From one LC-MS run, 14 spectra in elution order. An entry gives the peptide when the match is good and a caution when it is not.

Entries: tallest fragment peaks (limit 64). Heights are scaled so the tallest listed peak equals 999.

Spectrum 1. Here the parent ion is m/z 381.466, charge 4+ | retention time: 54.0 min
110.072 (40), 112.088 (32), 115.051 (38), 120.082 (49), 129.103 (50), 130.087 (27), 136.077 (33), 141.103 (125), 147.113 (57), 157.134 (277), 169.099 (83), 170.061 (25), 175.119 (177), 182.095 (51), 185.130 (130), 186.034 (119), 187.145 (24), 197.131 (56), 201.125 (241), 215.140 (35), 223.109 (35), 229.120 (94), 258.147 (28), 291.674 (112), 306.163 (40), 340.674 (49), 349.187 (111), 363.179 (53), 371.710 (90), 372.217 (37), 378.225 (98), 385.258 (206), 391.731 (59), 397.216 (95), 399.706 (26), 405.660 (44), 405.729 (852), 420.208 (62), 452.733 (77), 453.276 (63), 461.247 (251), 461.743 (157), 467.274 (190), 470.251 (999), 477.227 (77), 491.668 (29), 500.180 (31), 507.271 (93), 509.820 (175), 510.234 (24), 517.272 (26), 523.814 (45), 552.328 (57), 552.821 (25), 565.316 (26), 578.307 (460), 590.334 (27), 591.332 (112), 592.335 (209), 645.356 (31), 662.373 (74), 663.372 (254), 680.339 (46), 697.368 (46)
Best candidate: LR(me2)GPGGPRGGLGGGMR [20%]; else LRGPGGPR(me2)GGLGGGMR [20%]; else something else [60%]
Observed mass: 1521.835 Da
Fragment annotation for the first candidate:
112.088 Imm-R-NH3
141.103 b2-NH3++
175.119 y1
182.095 y3++
306.163 y2
363.179 y3
420.208 y4
467.274 b10++
477.227 y5
523.814 b11++
552.328 b12++

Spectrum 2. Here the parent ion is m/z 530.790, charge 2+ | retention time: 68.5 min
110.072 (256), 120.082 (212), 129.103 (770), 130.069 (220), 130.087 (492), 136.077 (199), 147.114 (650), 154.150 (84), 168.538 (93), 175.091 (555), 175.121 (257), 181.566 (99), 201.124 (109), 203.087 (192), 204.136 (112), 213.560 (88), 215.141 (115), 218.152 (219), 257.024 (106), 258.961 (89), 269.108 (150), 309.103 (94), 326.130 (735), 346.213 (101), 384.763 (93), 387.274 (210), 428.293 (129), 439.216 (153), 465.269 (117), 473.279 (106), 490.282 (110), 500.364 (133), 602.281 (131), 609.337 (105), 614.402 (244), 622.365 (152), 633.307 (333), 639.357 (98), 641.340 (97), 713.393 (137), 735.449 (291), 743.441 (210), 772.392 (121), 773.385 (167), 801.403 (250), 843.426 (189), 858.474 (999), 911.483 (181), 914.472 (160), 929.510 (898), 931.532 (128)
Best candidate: MH(cam)LYLGAAK [75%]; else something else [25%]
Observed mass: 1059.565 Da
Fragment annotation:
110.072 Imm-H
129.103 y1-H2O
130.087 y1-NH3
136.077 Imm-Y
147.114 y1
201.124 y2-NH3
218.152 y2
326.130 b2
346.213 y4
439.216 b3
465.269 y8++
602.281 b4
622.365 y6
735.449 y7
772.392 b6
843.426 b7
914.472 b8

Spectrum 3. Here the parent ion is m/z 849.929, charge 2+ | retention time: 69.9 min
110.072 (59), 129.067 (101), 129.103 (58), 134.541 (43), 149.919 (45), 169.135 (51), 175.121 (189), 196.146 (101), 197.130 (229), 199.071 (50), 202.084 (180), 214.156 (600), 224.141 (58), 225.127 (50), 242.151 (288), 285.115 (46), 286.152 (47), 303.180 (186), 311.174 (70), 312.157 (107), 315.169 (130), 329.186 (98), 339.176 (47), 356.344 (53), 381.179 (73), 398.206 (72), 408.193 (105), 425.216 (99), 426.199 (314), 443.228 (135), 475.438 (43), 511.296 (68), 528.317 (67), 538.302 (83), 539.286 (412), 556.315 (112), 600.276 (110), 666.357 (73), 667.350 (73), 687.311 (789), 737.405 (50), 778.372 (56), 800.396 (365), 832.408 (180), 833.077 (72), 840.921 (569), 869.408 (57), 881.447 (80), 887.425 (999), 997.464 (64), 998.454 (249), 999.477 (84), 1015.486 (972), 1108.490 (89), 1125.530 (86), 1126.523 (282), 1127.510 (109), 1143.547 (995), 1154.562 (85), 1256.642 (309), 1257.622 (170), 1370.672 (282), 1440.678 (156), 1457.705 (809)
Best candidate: QISNLQQSISD(-h2o)AEQR [65%]; else QISNLQQSISDAE(-h2o)QR [20%]; else something else [15%]
Observed mass: 1697.843 Da
Fragment annotation for the first candidate:
175.121 y1
202.084 int SN
214.156 a2
224.141 b2-H2O
225.127 b2-NH3
242.151 b2
286.152 y2-NH3
303.180 y2
311.174 b3-H2O
312.157 b3-NH3
315.169 int ISN
329.186 b3
425.216 b4-H2O
426.199 b4-NH3
443.228 b4
528.317 a5
538.302 b5-H2O
539.286 b5-NH3
556.315 b5
600.276 y5
666.357 b6-H2O
667.350 b6-NH3
687.311 y6
800.396 y7
840.921 precursor-H2O++
869.408 y8-H2O
881.447 b8-H2O
887.425 y8
997.464 y9-H2O
998.454 y9-NH3
1015.486 y9
1125.530 y10-H2O
1126.523 y10-NH3
1143.547 y10
1256.642 y11
1370.672 y12
1440.678 y13-NH3
1457.705 y13

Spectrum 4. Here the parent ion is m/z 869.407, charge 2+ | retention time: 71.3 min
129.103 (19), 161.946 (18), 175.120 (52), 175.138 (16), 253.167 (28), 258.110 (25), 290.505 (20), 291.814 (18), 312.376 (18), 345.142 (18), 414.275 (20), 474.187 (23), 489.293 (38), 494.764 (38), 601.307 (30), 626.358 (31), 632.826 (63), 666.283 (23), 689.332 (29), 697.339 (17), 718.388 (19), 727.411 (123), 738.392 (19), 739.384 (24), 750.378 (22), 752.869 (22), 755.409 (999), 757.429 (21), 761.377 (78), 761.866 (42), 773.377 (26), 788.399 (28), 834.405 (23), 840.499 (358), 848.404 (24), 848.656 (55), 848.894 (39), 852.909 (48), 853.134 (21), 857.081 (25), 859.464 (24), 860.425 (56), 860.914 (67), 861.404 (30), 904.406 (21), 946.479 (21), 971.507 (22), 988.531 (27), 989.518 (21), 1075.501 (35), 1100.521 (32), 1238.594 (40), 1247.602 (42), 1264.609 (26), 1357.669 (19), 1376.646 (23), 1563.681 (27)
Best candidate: SEQEFQ(deam)EQLESARR [95%]
Theoretical neutral mass: 1736.7966 Da
Explained intensity: 22%
Bond coverage: 7 of 13
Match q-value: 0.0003
Observed mass: 1736.799 Da
Fragment annotation:
175.120 y1
345.142 b3
474.187 b4
489.293 y4
494.764 y8++
601.307 y5-NH3
632.826 y10++
697.339 y11++
752.869 y12-NH3++
761.377 y12++
859.464 y7
860.914 precursor-NH3++
971.507 y8-NH3
988.531 y8
1100.521 y9-NH3
1247.602 y10-NH3
1264.609 y10
1376.646 y11-NH3
1563.681 b13

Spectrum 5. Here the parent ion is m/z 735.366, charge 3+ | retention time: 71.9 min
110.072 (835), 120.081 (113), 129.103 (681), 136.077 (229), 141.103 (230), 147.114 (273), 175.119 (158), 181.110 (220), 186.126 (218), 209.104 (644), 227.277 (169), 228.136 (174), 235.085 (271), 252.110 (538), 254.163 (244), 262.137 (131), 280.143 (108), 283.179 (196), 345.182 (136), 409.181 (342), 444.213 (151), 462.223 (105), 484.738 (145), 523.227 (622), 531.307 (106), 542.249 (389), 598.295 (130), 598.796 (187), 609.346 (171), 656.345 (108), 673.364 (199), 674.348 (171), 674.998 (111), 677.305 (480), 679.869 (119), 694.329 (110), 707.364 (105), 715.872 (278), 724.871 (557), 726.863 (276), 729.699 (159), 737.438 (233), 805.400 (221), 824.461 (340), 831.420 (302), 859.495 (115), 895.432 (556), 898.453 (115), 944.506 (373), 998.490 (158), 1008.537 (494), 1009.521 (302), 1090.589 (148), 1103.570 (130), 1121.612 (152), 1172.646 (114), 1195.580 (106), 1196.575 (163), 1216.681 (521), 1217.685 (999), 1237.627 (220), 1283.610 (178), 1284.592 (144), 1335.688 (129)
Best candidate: HAAENPGKYN(deam)ILGTNTIM(ox)DK [98%]
Theoretical neutral mass: 2203.0579 Da
Explained intensity: 47%
Bond coverage: 13 of 19
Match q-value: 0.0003
Observed mass: 2203.076 Da
Fragment annotation:
110.072 Imm-H
129.103 y1-H2O
136.077 Imm-Y
147.114 y1
181.110 a2
209.104 b2
262.137 y2
280.143 b3
283.179 int PGK
409.181 b4
484.738 b9++
523.227 b5
542.249 b10++
598.796 b11++
677.305 b7
729.699 precursor-NH3+++
805.400 b8
831.420 y8-CH4SO
895.432 y8
898.453 b17++
944.506 y9-CH4SO
998.490 y18++
1103.570 y10-H2O
1121.612 y10
1196.575 b11
1335.688 y12-CH4SO

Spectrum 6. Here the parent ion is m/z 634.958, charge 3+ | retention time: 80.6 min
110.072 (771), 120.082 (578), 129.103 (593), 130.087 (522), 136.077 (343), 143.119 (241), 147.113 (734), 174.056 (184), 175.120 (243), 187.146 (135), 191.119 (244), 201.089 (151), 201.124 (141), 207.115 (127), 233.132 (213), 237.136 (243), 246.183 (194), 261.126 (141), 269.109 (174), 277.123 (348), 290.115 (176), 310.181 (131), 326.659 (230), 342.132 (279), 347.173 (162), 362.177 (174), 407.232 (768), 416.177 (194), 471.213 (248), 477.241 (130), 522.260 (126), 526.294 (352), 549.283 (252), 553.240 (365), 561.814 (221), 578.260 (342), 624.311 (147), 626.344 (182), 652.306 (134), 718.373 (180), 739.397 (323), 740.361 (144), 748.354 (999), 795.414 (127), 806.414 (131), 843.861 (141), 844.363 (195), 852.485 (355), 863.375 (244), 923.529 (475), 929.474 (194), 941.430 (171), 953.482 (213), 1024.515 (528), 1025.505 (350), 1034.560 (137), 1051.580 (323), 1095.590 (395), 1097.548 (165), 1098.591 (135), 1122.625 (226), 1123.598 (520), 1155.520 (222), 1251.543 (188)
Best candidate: HMFHVAW(diox)VDPEDPYK [90%]
Theoretical neutral mass: 1901.8407 Da
Explained intensity: 54%
Bond coverage: 12 of 14
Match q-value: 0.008
Observed mass: 1901.852 Da
Fragment annotation:
110.072 Imm-H
120.082 Imm-F
129.103 y1-H2O
130.087 y1-NH3
136.077 Imm-Y
147.113 y1
233.132 int PY-CO
237.136 int HV
261.126 int PY
269.109 b2
277.123 b4++
290.115 int AW(diox)
310.181 y2
326.659 b5++
342.132 int DPE
362.177 b6++
407.232 y3
416.177 b3
471.213 b7++
522.260 y4
553.240 b4
578.260 b9++
624.311 a5
652.306 b5
748.354 y6
863.375 y7
941.430 b7
1155.520 b9
1251.543 y10

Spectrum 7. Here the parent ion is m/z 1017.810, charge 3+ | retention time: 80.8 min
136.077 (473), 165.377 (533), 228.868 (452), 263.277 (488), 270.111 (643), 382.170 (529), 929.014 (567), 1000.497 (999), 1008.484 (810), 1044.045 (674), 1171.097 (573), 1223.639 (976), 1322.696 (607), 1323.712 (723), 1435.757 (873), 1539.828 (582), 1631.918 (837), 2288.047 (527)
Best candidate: ASESEESDEDDGPAPVIVENESYVNLKK as its M+1 isotope [60%]; else something else [40%]
Observed mass: 3050.408 Da (M+1 peak)
Fragment annotation:
136.077 Imm-Y
270.111 b3-H2O
929.014 y17++
1044.045 y19++
1223.639 y10
1322.696 y11
1435.757 y12
1631.918 y14

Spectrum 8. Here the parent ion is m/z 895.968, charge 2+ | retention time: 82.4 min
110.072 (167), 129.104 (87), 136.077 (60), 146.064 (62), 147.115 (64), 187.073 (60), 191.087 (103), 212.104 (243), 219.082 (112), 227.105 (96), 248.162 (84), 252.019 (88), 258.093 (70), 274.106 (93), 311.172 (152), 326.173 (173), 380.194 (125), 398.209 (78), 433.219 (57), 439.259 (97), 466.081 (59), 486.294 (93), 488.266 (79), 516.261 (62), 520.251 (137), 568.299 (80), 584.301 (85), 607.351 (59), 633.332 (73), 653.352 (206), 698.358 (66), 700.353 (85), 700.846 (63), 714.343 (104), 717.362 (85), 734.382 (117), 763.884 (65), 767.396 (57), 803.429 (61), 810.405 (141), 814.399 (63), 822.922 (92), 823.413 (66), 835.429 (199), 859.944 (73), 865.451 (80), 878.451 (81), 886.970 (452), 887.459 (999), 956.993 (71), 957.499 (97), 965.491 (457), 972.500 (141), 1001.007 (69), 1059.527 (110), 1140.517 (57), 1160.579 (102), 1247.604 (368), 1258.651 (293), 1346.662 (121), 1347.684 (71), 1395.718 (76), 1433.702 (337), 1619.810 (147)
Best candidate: no peptide assigned
Observed mass: 1789.921 Da

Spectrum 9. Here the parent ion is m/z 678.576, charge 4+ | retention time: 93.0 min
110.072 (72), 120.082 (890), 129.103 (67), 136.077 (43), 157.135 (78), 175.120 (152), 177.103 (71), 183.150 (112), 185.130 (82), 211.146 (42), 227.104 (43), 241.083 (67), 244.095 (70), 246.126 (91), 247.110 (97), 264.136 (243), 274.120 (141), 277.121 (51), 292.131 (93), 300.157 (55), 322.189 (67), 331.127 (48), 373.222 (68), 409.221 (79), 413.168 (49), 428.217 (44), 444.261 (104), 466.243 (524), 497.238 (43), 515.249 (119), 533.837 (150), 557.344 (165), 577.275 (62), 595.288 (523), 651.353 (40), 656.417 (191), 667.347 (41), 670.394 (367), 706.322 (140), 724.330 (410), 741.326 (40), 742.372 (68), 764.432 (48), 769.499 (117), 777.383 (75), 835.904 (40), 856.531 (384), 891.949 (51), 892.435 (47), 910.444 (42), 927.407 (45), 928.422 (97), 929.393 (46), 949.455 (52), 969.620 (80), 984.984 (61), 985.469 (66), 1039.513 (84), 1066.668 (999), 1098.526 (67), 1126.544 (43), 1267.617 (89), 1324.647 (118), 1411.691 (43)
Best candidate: no confident match
Observed mass: 2710.275 Da

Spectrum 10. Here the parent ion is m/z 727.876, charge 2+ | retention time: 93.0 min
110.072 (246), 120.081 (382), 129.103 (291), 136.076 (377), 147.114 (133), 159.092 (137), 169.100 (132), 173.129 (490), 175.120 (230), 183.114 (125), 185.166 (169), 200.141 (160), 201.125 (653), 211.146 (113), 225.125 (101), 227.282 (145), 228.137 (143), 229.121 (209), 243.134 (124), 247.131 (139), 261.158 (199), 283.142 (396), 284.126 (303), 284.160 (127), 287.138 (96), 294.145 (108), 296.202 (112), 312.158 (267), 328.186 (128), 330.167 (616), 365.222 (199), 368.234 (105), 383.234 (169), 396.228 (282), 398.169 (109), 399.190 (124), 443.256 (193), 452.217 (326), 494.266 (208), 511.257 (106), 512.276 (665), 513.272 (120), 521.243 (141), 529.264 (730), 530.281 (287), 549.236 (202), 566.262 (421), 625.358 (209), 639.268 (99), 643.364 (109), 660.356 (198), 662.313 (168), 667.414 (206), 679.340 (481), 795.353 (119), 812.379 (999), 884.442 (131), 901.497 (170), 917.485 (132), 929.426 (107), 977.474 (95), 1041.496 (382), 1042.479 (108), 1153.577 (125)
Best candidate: TVELSIPADPANLD [99%]
Theoretical neutral mass: 1453.7300 Da
Explained intensity: 51%
Bond coverage: 7 of 13
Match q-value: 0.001
Observed mass: 1453.737 Da
Fragment annotation:
173.129 a2
183.114 b2-H2O
201.125 b2
229.121 y2-H2O
247.131 y2
283.142 int PAN
284.126 int PAD
312.158 b3-H2O
330.167 b3
396.228 int PANL
398.169 int DPAN
443.256 b4
452.217 int PADPA
511.257 y5-H2O
512.276 b5-H2O
529.264 y5
530.281 b5
566.262 int PADPAN
625.358 b6-H2O
643.364 b6
795.353 y8-NH3
812.379 y8

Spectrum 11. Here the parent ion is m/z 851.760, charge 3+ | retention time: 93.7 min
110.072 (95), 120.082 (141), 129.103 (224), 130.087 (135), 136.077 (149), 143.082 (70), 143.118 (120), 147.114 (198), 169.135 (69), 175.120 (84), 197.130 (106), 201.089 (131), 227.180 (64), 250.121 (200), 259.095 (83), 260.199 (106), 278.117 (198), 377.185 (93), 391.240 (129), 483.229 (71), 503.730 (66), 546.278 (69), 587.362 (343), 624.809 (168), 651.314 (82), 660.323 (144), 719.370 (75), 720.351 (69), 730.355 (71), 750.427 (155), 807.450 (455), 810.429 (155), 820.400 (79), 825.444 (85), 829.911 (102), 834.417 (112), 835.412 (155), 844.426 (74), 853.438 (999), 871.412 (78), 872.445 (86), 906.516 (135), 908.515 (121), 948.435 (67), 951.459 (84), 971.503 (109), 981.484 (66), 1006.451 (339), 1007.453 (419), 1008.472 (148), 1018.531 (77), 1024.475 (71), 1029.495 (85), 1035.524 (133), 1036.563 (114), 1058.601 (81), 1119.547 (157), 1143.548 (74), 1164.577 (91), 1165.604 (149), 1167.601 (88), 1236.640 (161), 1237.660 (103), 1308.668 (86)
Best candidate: (cam)-GYVKDVDDGLQAAEEVGYPVMIK [70%]; else something else [30%]
Observed mass: 2552.258 Da
Fragment annotation:
129.103 y1-H2O
130.087 y1-NH3
136.077 Imm-Y
147.114 y1
250.121 a2
260.199 y2
278.117 b2
377.185 b3
391.240 y3
503.730 b9++
587.362 y5
651.314 b12-NH3++
719.370 b6
750.427 y6
807.450 y7
906.516 y8
1006.451 b9
1007.453 b9 isotope
1018.531 y9-NH3
1119.547 b10

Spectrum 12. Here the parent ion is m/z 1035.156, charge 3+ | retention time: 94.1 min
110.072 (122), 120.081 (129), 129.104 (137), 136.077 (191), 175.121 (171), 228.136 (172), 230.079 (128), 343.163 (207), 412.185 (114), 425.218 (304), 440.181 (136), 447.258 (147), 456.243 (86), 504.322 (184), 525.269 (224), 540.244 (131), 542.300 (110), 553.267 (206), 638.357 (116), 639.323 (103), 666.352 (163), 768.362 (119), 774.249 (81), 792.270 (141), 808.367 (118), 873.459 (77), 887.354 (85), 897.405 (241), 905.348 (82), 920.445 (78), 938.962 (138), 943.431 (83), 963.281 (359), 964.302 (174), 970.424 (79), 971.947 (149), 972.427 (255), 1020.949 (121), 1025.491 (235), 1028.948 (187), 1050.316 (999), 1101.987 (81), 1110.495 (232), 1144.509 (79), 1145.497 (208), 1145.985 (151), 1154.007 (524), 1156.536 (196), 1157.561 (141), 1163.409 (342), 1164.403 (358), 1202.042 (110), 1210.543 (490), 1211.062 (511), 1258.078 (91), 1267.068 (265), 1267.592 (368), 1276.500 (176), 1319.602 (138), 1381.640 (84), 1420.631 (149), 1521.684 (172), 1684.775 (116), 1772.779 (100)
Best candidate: LNDGGLLLSYNGNSYTTYMKEEVDSYR as its M+1 isotope [99%]
Theoretical neutral mass: 3101.4288 Da
Explained intensity: 47%
Bond coverage: 21 of 26
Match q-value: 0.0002
Observed mass: 3102.446 Da (M+1 peak)
Fragment annotation:
136.077 Imm-Y
175.121 y1
228.136 b2
230.079 int ND
343.163 b3
425.218 y3
440.181 b5-NH3
540.244 y4
553.267 b6-NH3
639.323 y5
666.352 b7-NH3
768.362 y6
897.405 y7
943.431 y15++
971.947 y16++
1025.491 y8
1028.948 y17++
1101.987 y18-NH3++
1110.495 y18++
1145.497 y19-NH3++
1154.007 y19++
1156.536 y9
1202.042 y20-NH3++
1210.543 y20++
1258.078 y21-H2O++
1267.068 y21++
1319.602 y10
1420.631 y11
1521.684 y12
1684.775 y13

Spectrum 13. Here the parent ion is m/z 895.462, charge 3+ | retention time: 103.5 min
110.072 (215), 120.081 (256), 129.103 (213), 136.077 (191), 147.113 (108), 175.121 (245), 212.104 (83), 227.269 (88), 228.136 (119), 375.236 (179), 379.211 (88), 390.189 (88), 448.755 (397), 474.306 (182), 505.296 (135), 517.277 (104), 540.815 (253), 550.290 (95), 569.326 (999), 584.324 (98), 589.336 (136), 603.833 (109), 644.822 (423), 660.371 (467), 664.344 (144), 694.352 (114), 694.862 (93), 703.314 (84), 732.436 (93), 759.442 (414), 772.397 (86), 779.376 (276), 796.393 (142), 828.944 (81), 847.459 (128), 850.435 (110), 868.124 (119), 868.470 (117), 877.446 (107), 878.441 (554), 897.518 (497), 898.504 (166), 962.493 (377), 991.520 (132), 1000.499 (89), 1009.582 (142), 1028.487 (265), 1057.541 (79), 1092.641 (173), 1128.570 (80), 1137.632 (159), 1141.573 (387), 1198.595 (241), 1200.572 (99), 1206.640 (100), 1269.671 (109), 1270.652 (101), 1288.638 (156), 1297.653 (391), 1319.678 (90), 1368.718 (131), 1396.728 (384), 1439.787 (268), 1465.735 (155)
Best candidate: VQAERPDTMLGVVC(triox)GALHVADVSLR [90%]
Theoretical neutral mass: 2683.3422 Da
Explained intensity: 60%
Bond coverage: 18 of 24
Observed mass: 2683.364 Da
Fragment annotation:
110.072 Imm-H
175.121 y1
228.136 b2
375.236 y3
379.211 int GALH
390.189 b7-NH3++
448.755 y8++
474.306 y4
505.296 y9++
540.815 y10++
569.326 y11++
584.324 b5
589.336 y5
644.822 y12++
660.371 y6
664.344 b6-NH3
694.352 y13++
759.442 y7
772.397 y15++
779.376 b7-NH3
796.393 b7
828.944 y16++
1000.499 a9
1009.582 y9
1028.487 b9
1137.632 y11
1141.573 b10
1198.595 b11
1269.671 a12
1288.638 y12
1297.653 b12
1396.728 b13

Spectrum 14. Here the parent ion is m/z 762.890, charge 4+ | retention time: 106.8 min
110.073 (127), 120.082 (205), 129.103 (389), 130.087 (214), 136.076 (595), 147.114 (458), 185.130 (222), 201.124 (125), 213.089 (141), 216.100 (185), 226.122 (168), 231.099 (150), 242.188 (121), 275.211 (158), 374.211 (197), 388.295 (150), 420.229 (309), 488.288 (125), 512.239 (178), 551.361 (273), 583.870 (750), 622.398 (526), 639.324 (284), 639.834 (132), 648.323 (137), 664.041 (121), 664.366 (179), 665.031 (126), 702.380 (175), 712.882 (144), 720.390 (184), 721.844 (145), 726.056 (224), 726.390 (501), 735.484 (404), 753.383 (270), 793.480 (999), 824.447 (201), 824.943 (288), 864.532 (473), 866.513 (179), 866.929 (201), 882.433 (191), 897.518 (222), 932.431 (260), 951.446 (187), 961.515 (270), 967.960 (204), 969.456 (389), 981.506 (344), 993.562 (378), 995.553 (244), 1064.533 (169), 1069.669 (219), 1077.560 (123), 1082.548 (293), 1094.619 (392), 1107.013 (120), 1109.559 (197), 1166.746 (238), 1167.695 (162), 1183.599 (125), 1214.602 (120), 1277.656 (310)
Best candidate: IATPQIVINYAMFLEEHKYFEESFK as its M+1 isotope [60%]; else IATPQIVIN(deam)YAMFLEEHKYFEESFK [20%]; else something else [20%]
Observed mass: 3047.531 Da (M+1 peak)
Fragment annotation for the first candidate:
110.073 Imm-H
120.082 Imm-F
129.103 y1-H2O
130.087 y1-NH3
136.076 Imm-Y
147.114 y1
185.130 b2
866.929 y13++
932.431 y14++
967.960 y15++
1214.602 y9

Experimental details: The sample was obtained from Homo sapiens. The sample: material: RNA pull-down eluate; treatment: bait: biotinylated sense HILPS RNA. Proteins were proteolysed with trypsin. Acquisition details: instrument Q Exactive, fragmentation HCD.